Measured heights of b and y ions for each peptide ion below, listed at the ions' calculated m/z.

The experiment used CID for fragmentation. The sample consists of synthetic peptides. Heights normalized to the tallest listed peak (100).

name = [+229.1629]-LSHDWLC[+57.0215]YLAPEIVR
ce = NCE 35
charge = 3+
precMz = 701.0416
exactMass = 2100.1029
274.187 / 2.0% = y2
284.176 / 2.0% = b3++
307.187 / 3.0% = y5++
341.690 / 14.0% = b4++
343.254 / 4.0% = b1
387.271 / 3.0% = y3
430.286 / 3.0% = b2
434.729 / 39.0% = b5++
480.779 / 1.0% = y8++
491.271 / 39.0% = b6++
516.314 / 3.0% = y4
560.795 / 10.0% = y9++
567.345 / 8.0% = b3
571.287 / 100.0% = b7++
613.367 / 98.0% = y5
617.337 / 3.0% = y10++
652.818 / 60.0% = b8++
682.372 / 23.0% = b4
684.404 / 79.0% = y6
709.360 / 46.0% = b9++
710.376 / 8.0% = y11++
744.879 / 79.0% = b10++
797.488 / 46.0% = y7
857.927 / 2.0% = b12++
868.451 / 8.0% = b5
879.935 / 1.0% = y14++
914.469 / 2.0% = b13++
960.551 / 37.0% = y8
964.003 / 3.0% = b14++
981.536 / 18.0% = b6
1120.582 / 29.0% = y9
1141.566 / 2.0% = b7
1233.666 / 6.0% = y10
1488.751 / 2.0% = b10
END

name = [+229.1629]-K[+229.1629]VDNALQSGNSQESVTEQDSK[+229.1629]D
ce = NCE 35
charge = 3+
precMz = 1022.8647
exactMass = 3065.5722
401.265 / 39.0% = b3++
458.287 / 15.0% = b4++
493.805 / 9.0% = b5++
550.347 / 15.0% = b6++
578.335 / 19.0% = y3
587.428 / 8.0% = b1
614.377 / 31.0% = b7++
619.309 / 1.0% = y9++
657.893 / 8.0% = b8++
686.497 / 13.0% = b2
693.362 / 11.0% = y4
743.425 / 32.0% = b10++
747.860 / 2.0% = y11++
786.941 / 28.0% = b11++
791.376 / 2.0% = y12++
801.523 / 30.0% = b3
821.420 / 25.0% = y5
848.397 / 2.0% = y13++
850.970 / 39.0% = b12++
876.908 / 2.0% = y14++
915.566 / 100.0% = b4
920.424 / 8.0% = y15++
950.463 / 46.0% = y6
959.008 / 15.0% = b14++
984.453 / 4.0% = y16++
986.604 / 14.0% = b5
1008.542 / 12.0% = b15++
1051.510 / 55.0% = y7
1059.066 / 6.0% = b16++
1099.688 / 20.0% = b6
1123.587 / 17.0% = b17++
1133.535 / 4.0% = y19++
1150.579 / 13.0% = y8
1187.616 / 10.0% = b18++
1227.746 / 25.0% = b7
1237.611 / 38.0% = y9
1240.583 / 3.0% = y21++
1245.130 / 26.0% = b19++
1314.778 / 7.0% = b8
1366.654 / 18.0% = y10
1371.800 / 4.0% = b9
1485.843 / 6.0% = b10
1494.712 / 3.0% = y11
1572.875 / 1.0% = b11
1581.744 / 5.0% = y12
1695.787 / 2.0% = y13
1700.933 / 1.0% = b12
1752.808 / 2.0% = y14
1839.841 / 4.0% = y15
END

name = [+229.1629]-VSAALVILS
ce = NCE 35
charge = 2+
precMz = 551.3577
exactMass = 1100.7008
219.134 / 22.2% = y2
332.218 / 22.2% = y3
671.429 / 11.1% = b5
770.497 / 100.0% = b6
883.581 / 88.9% = b7
END

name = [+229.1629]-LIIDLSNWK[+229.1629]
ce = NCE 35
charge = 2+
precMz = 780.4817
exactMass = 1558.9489
343.254 / 33.0% = b1
376.276 / 16.0% = y1
456.338 / 40.0% = b2
562.355 / 19.0% = y2
569.422 / 25.0% = b3
676.398 / 15.0% = y3
684.449 / 100.0% = b4
763.430 / 29.0% = y4
797.533 / 16.0% = b5
876.514 / 77.0% = y5
884.565 / 10.0% = b6
991.541 / 35.0% = y6
998.608 / 10.0% = b7
1104.625 / 43.0% = y7
1184.688 / 8.0% = b8
1217.709 / 36.0% = y8
END

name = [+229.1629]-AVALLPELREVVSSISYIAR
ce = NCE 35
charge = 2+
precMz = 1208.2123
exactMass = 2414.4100
400.276 / 20.2% = b2
471.313 / 46.4% = b3
522.303 / 2.4% = y4
584.397 / 88.1% = b4
612.335 / 1.2% = y11++
690.386 / 1.2% = y12++
697.481 / 100.0% = b5
710.940 / 4.8% = b11++
722.420 / 8.3% = y6
746.928 / 23.8% = y13++
760.474 / 2.4% = b12++
794.534 / 1.2% = b6
809.452 / 4.8% = y7
811.449 / 2.4% = y14++
847.506 / 6.0% = b14++
859.975 / 14.3% = y15++
896.484 / 10.7% = y8
904.048 / 8.3% = b15++
916.517 / 3.6% = y16++
923.576 / 38.1% = b7
947.564 / 21.4% = b16++
973.060 / 7.1% = y17++
995.552 / 15.5% = y9
1008.578 / 10.7% = y18++
1029.096 / 27.4% = b17++
1058.112 / 17.9% = y19++
1085.638 / 35.7% = b18++
1094.620 / 36.9% = y10
1121.156 / 38.1% = b19++
1192.761 / 41.7% = b9
1223.663 / 15.5% = y11
1321.804 / 19.0% = b10
1379.764 / 2.4% = y12
1420.873 / 11.9% = b11
1492.848 / 48.8% = y13
1519.941 / 14.3% = b12
1606.973 / 10.7% = b13
1621.891 / 4.8% = y14
1694.005 / 6.0% = b14
1718.944 / 9.5% = y15
1807.089 / 9.5% = b15
1832.028 / 4.8% = y16
1894.121 / 4.8% = b16
1945.112 / 2.4% = y17
END

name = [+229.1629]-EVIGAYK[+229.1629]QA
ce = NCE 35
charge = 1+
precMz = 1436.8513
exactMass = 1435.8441
458.281 / 6.0% = b2
571.365 / 10.0% = b3
575.371 / 12.0% = y3
628.387 / 11.0% = b4
699.424 / 19.0% = b5
738.435 / 18.0% = y4
809.472 / 8.0% = y5
862.487 / 21.0% = b6
866.493 / 42.0% = y6
979.577 / 27.0% = y7
1078.646 / 39.0% = y8
1219.745 / 94.0% = b7
1347.804 / 100.0% = b8
END

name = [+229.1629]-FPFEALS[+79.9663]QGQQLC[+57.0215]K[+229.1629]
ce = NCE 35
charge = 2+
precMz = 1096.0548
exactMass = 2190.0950
376.276 / 37.0% = y1
377.239 / 40.0% = b1
474.291 / 8.0% = b2
536.306 / 21.0% = y2
545.797 / 3.0% = y7++
621.360 / 15.0% = b3
629.297 / 3.0% = y8++
649.390 / 20.0% = y3
685.839 / 6.0% = y9++
721.357 / 3.0% = y10++
750.402 / 52.0% = b4
777.449 / 23.0% = y4
785.879 / 6.0% = y11++
821.440 / 50.0% = b5
859.413 / 100.0% = y12++
905.508 / 16.0% = y5
907.939 / 88.0% = y13++
934.524 / 48.0% = b6
962.529 / 53.0% = y6
1101.522 / 3.0% = b7
1229.581 / 4.0% = b8
1257.586 / 17.0% = y8
1286.602 / 5.0% = b9
1370.670 / 3.0% = y9
1414.661 / 6.0% = b10
1441.707 / 18.0% = y10
1542.719 / 6.0% = b11
1570.750 / 5.0% = y11
1655.803 / 8.0% = b12
1717.818 / 48.0% = y12
1814.871 / 19.0% = y13
1815.834 / 22.0% = b13
END

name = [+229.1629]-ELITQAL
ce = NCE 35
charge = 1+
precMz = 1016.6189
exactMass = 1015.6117
331.198 / 4.0% = y3
359.213 / 12.0% = b1
472.297 / 26.0% = b2
585.381 / 46.0% = b3
658.413 / 2.0% = y6
686.429 / 25.0% = b4
814.487 / 65.0% = b5
885.524 / 100.0% = b6
END